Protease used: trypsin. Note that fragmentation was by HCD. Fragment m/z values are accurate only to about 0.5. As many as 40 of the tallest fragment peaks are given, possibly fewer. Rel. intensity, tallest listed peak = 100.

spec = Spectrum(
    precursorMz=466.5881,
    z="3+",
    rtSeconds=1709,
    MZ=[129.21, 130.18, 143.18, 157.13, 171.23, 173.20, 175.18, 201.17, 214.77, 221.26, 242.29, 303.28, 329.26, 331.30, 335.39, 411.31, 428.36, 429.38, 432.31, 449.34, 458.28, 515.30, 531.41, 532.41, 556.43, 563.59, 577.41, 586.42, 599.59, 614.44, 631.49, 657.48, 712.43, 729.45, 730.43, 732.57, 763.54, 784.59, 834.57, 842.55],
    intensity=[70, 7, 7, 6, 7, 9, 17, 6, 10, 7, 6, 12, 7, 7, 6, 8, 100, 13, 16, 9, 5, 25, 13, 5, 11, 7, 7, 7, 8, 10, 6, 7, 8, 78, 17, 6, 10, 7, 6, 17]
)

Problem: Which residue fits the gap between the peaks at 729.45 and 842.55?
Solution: Here the gap is 113.10, a match for leucine or isoleucine (L/I) with its residue mass of 113.08.

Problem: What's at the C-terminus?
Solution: R, that is, arginine.

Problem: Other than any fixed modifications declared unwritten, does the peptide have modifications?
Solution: No, there is none to report.

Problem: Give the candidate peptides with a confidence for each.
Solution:
1. RGDEGVDLKPGVR [very high]

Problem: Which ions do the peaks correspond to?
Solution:
129.21 a1
175.18 y1
214.77 y4(2+)
329.26 b3
331.30 y3
335.39 y6(2+)
411.31 y4-NH3
428.36 y4
429.38 y4 13C
458.28 b4
515.30 b5
556.43 y5
614.44 b6
712.43 b7-NH3
729.45 b7
730.43 b7 13C
784.59 y7
842.55 b8

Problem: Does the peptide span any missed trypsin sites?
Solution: Missed after R1; count 1.

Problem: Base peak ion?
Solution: The ion y4 gives the peak at m/z 428.36; it corresponds to the last 4 residues (PGVR), charge 1+.

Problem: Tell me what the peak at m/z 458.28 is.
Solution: Assignment for m/z 458.28: b4, i.e. the first 4 residues (RGDE), charge 1+.

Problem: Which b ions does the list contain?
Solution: b3, b4, b5, b6, b7 and b8.